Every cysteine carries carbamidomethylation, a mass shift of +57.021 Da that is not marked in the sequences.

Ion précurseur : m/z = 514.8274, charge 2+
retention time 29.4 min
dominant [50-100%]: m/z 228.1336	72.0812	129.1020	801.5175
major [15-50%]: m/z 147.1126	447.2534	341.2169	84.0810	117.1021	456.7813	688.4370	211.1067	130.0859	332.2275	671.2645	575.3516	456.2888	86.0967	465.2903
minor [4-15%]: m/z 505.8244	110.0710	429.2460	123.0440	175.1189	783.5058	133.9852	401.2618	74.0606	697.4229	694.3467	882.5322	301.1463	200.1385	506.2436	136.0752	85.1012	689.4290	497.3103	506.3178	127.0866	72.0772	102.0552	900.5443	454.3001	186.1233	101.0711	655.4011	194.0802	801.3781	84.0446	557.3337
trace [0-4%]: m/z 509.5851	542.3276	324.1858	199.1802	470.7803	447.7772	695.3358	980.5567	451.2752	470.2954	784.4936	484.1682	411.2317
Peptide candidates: {"LNIVSIGKGK": "good"}
Precursor mass error: +1.2 ppm
Bond coverage: 4 of 9
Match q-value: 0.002
Protein: ATP-dependent zinc metalloprotease YME1L1 (YME1L1, Q96TA2)
Protein's organism: Homo sapiens
Order not fixed by the main ion series: L1-N2, V4-G7, K8-G9
Peak assignments: 147.1126 [y(1)], 332.2275 [y(3)], 688.4370 [y(7)], 801.5175 [y(8)], 401.2618 [y(8) 2+], 228.1336 [b(2)], 341.2169 [b(3)], 697.4229 [b(7)], 882.5322 [b(9)], 129.1020 [y(1)-H2O], 130.0859 [y(1)-NH3], 186.1233 [y(2)-H2O], 783.5058 [y(8)-H2O], 784.4936 [y(8)-NH3], 211.1067 [b(2)-NH3], 200.1385 [a(2)], 505.8244 [p-H2O 2+], 72.0812 [imm V], 84.0810 [imm K-NH3], 86.0967 [imm L/I]

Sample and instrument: The study's record names Homo sapiens and Mus musculus. Digestion enzyme: trypsin. Tandem mass spectra were obtained on Q Exactive.